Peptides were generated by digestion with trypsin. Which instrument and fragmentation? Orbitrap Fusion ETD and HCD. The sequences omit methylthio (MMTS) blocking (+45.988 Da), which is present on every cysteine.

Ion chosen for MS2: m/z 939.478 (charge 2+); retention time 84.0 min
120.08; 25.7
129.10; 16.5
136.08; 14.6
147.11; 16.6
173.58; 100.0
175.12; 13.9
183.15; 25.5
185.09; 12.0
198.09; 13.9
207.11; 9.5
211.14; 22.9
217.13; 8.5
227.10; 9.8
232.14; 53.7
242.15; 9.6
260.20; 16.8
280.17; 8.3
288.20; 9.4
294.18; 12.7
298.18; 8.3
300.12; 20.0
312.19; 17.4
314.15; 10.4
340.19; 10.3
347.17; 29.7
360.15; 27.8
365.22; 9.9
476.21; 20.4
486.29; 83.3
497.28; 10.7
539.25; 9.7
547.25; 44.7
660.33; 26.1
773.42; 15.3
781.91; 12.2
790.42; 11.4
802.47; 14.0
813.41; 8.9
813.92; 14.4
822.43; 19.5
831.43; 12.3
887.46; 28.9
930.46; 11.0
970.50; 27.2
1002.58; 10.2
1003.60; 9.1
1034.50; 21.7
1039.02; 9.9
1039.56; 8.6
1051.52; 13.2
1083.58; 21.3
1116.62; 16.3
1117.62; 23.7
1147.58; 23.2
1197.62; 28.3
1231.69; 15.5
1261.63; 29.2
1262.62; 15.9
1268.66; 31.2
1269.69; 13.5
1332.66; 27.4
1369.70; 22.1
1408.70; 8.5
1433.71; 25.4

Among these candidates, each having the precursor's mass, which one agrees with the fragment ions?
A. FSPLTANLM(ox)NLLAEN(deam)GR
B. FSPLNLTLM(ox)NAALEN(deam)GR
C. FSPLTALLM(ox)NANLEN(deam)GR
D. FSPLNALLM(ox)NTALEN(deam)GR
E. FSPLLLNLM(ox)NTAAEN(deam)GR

A, FSPLTANLM(ox)NLLAEN(deam)GR. b and y ions matched in the spectrum: 14 for A, 9 for B, 8 for C, 7 for D and 7 for E.

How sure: confident
Peak labels: 120.08: imm. F | 175.12: y1 | 207.11: a2 | 232.14: y2 | 280.17: int. SPL-18 | 298.18: int. SPL | 312.19: int. PLT | 347.17: y3 | 476.21: y4 | 497.28: int. PLTAN | 547.25: y5 | 660.33: y6 | 773.42: y7 | 790.42: y15-64(2+) | 813.92: y15-17(2+) | 822.43: y15(2+) | 887.46: y8 | 970.50: y9-64 | 1034.50: y9 | 1083.58: y10-64 | 1147.58: y10 | 1197.62: y11-64 | 1261.63: y11 | 1268.66: y12-64 | 1332.66: y12 | 1369.70: y13-64 | 1433.71: y13